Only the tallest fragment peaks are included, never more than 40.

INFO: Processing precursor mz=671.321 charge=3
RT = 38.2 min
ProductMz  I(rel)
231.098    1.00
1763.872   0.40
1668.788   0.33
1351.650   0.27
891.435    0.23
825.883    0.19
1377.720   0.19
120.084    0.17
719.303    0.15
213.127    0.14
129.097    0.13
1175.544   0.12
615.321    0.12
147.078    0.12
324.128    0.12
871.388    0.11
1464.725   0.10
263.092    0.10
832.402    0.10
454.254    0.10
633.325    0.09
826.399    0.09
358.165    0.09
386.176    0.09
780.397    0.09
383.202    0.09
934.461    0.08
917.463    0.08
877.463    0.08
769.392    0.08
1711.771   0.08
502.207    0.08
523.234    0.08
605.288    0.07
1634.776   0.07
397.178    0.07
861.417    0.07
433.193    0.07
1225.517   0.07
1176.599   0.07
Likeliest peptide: FDEKLFTFHADICTLPD (0.90)
Chemical formula: C93H134N20O28S | Theoretical neutral mass: 2010.9397 Da | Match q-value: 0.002 | From protein: Albumin (ALB, P02769) | Location: 525-541 | Organism: Bos taurus | Order taken from the database: F1-L5, T7-D11, C13-T14, P16-D17
Assigned peaks: 120.084 [a1], 231.098 [y2], 324.128 [internal HAD], 615.321 [b5-H2O], 633.325 [b5], 780.397 [b6], 825.883 [b14-H2O++], 826.399 [b14-NH3++], 891.435 [b15++], 1351.650 [b11], 1464.725 [b12], 1668.788 [b14], 1763.872 [b15-H2O]

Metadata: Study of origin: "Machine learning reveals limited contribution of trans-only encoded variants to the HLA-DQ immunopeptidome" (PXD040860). Origin (species): Homo sapiens. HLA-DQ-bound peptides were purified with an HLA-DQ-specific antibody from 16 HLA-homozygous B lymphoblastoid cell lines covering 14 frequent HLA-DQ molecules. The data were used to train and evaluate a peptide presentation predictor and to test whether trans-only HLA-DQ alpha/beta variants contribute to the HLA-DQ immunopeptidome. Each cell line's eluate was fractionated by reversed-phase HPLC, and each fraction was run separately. Experimental condition: run type: fraction series; strain: IHW09052; material: HLA-homozygous B lymphoblastoid cells; medium: RPMI with 15% fetal bovine serum and sodium pyruvate; extract: HLA-DQ-bound peptides (SPVL3 antibody affinity eluate); fraction: RP-HPLC fraction 25. The spectra come from peptides that were not subjected to protease digestion. Spectra were acquired on TripleTOF 5600.